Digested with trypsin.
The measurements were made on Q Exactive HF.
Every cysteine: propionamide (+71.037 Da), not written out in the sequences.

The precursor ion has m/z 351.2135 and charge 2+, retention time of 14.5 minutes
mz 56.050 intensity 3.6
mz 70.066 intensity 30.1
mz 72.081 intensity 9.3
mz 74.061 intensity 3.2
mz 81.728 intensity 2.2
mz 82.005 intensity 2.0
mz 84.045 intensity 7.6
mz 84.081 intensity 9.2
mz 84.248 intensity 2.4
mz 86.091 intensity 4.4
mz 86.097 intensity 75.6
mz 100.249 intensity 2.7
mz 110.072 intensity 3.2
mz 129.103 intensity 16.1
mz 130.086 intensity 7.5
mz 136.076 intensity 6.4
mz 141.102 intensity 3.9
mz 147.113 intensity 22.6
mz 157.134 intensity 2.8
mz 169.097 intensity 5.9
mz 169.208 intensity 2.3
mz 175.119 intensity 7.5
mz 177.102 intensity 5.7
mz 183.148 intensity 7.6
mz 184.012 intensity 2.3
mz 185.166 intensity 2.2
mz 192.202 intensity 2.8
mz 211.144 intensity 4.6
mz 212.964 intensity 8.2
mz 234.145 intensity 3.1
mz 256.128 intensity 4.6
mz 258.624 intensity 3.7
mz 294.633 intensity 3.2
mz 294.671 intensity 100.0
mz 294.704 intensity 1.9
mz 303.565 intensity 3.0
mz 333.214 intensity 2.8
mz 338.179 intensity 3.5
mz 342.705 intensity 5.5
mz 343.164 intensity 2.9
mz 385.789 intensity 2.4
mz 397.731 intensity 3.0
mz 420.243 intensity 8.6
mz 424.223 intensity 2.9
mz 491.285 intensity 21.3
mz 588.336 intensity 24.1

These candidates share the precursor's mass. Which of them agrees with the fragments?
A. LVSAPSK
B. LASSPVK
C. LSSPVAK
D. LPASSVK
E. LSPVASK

D; LPASSVK. Matching the b and y ions to the spectrum gives 4 for A, 3 for B, 3 for C, 7 for D and 4 for E.

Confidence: almost certain
Ion assignments:
- y(1) +K, 147.113
- y(3) +SV, 333.214
- y(4) +S, 420.243
- y(5) +A, 491.285
- y(6) +P, 588.336
- y(6)^2, 294.671
- b(2) +LP, 211.144
- y(1)-H2O, 129.103
- y(1)-NH3, 130.086
- a(2), 183.148
- internal PA-CO, 141.102
- internal PA, 169.097
- internal PAS, 256.128
- internal PASS, 343.164
- imm. P, 70.066
- imm. V, 72.081
- imm. K-NH3, 84.081
- imm. L/I, 86.097